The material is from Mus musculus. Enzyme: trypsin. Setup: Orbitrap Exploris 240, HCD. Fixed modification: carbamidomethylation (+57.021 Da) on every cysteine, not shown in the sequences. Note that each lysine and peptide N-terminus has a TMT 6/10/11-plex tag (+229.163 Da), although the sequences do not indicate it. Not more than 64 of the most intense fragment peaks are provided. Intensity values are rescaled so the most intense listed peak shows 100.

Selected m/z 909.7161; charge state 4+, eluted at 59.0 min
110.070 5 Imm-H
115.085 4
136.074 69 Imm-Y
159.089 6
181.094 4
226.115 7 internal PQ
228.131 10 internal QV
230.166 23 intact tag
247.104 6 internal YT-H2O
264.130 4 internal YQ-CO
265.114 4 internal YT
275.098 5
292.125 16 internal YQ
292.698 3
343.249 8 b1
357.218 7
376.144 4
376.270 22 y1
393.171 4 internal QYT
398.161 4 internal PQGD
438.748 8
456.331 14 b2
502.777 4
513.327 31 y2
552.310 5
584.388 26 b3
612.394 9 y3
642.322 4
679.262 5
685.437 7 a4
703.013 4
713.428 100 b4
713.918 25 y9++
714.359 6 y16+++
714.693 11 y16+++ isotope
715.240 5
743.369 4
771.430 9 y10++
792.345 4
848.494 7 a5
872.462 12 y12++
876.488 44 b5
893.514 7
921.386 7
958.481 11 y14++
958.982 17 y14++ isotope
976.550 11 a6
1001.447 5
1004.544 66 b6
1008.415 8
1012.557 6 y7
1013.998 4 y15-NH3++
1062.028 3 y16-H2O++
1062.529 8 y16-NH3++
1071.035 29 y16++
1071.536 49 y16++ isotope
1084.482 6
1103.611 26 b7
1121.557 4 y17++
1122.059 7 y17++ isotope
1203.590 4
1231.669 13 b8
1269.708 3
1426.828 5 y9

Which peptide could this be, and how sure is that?
1) ILQEYQVQYTPQGDSDDGKGNQTVHK [0.90]
2) ILQEYQVQYTPQGDSDDGKGNTQVHK [0.10]
The peaks leave doubt about the order of one residue pair.
Apparently also in the isolation window: CECIESWGGCIM[Oxidation]EETGVSHSR, charge 3, m/z 910.38; its peaks: y6 642.322, b3 679.262, y7 743.369, b4 792.345, b5 921.386, y9 1001.447, b6 1008.415